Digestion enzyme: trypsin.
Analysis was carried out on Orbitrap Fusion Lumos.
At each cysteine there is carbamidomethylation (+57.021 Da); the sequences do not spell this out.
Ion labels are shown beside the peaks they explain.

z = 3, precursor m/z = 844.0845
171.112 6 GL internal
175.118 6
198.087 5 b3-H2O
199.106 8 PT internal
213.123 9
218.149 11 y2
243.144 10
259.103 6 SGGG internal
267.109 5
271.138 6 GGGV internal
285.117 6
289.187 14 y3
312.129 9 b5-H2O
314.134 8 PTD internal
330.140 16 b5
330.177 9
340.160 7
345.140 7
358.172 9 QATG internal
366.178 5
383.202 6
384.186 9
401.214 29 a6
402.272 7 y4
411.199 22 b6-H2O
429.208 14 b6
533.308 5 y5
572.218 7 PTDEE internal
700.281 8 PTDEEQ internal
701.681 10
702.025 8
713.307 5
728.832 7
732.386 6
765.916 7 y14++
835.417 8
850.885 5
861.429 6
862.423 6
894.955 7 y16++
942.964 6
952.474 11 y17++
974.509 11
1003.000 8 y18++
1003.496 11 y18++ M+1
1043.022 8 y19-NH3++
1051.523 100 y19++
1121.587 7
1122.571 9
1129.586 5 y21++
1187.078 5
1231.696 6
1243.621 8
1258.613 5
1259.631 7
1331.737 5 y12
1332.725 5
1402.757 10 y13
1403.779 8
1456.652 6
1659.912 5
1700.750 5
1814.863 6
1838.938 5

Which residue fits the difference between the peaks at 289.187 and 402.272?
The gap comes to 113.085. The residue that fits is leucine or isoleucine (L/I), residue mass 113.084.

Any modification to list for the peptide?
No, nothing to report.

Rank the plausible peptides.
ASGGGVPTDEEQATGLEREIMLAAK
Est. probability: 99%